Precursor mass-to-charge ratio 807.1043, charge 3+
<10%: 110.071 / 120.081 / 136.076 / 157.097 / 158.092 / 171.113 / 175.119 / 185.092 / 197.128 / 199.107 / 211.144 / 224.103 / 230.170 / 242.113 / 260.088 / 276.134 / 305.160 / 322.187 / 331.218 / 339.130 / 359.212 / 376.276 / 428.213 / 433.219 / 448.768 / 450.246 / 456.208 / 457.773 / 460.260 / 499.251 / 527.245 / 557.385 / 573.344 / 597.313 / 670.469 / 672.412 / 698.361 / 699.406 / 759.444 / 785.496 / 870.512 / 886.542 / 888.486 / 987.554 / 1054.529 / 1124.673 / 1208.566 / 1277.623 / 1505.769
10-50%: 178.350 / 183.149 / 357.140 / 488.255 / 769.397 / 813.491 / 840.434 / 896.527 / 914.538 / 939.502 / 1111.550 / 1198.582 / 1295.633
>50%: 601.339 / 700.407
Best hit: (tmt)-EELVITPLPSGDVAATFQFR, probability 99%
Modified residues: a TMT 6/10/11-plex tag on the N-terminus | Cleavages seen: 18 of 19 | Measured neutral mass: 2418.291 Da
Ions assigned:
m/z 700.407: b4
m/z 601.339: b3
m/z 1295.633: y12
m/z 813.491: b5
m/z 840.434: y7
m/z 896.527: b6-H2O
m/z 488.255: b2
m/z 357.140: internal-PSGD
m/z 914.538: b6
m/z 939.502: y8
m/z 1198.582: y11
m/z 769.397: y6
m/z 1111.550: y10
m/z 183.149: internal-PL-CO
m/z 230.170: intact tag
m/z 672.412: a4
m/z 573.344: a3
m/z 698.361: y5
m/z 175.119: y1
m/z 157.097: internal-PS-CO
m/z 1505.769: y14
m/z 359.212: b1
m/z 185.092: internal-PS
m/z 597.313: y4
m/z 1277.623: y12-H2O
m/z 120.081: imm F
m/z 456.208: internal-PSGDV
m/z 1124.673: b8
m/z 1054.529: y9
m/z 460.260: a2
m/z 305.160: y2-NH3
m/z 276.134: internal-FQ
m/z 785.496: a5
m/z 211.144: internal-PL
m/z 224.103: internal-PSG-H2O
m/z 322.187: y2
m/z 260.088: internal-SGD
m/z 450.246: y3
m/z 527.245: internal-PSGDVA
m/z 158.092: y1-NH3
m/z 331.218: a1
m/z 199.107: internal-TP
m/z 886.542: a6
m/z 242.113: internal-PSG
m/z 171.113: internal-VA
m/z 433.219: y3-NH3

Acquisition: The study covers Homo sapiens and Mus musculus. Protease for the digest: trypsin. Peptides were fragmented with HCD and the spectra were recorded on LTQ Orbitrap.